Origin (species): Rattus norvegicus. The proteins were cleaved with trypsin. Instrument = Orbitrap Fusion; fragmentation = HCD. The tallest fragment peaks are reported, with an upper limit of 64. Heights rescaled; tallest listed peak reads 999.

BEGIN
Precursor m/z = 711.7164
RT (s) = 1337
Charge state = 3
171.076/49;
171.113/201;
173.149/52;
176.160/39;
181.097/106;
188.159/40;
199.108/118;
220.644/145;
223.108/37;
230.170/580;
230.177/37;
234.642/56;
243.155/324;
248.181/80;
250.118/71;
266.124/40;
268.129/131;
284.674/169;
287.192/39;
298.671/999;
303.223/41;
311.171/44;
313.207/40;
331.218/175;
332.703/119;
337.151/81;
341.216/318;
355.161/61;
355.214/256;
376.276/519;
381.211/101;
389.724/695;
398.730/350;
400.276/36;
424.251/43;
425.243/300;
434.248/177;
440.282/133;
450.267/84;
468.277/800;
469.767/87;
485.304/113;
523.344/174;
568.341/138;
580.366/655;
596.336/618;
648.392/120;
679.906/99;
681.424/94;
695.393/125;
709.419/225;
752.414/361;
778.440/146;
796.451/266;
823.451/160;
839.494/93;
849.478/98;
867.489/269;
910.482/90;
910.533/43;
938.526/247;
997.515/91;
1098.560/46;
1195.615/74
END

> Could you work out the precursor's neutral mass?
The m/z less the proton mass (1.00728), all multiplied by 3, is 2132.127 Da.

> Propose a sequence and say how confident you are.
[+229.1629]-THQISAAPTSSAGDGFK[+229.1629]
Confidence: 99%

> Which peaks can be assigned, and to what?
y_1 +K[+229.1629]	376.276
y_2 +F	523.344
y_3 +G	580.366
y_4 +D	695.393
y_5 +G	752.414
y_6 +A	823.451
y_7 +S	910.482
y_8 +S	997.515
y_9 +T	1098.560
y_10 +P	1195.615
b_1 +[+229.1629]-T	331.218
b_2 +H	468.277
b_2++	234.642
b_3 +Q	596.336
b_3++	298.671
b_4 +I	709.419
b_4++	355.214
b_5 +S	796.451
b_5++	398.730
b_6 +A	867.489
b_6++	434.248
b_7 +A	938.526
b_7++	469.767
b_2-H2O	450.267
b_5-H2O	778.440
b_5-H2O++	389.724
b_6-H2O	849.478
b_6-H2O++	425.243
a_1	303.223
a_2	440.282
a_3	568.341
a_4	681.424
a_6	839.494
a_7	910.533
internal PT-CO	171.113
internal PT-H2O	181.097
internal PT	199.108
internal HQ	266.124
intact tag	230.170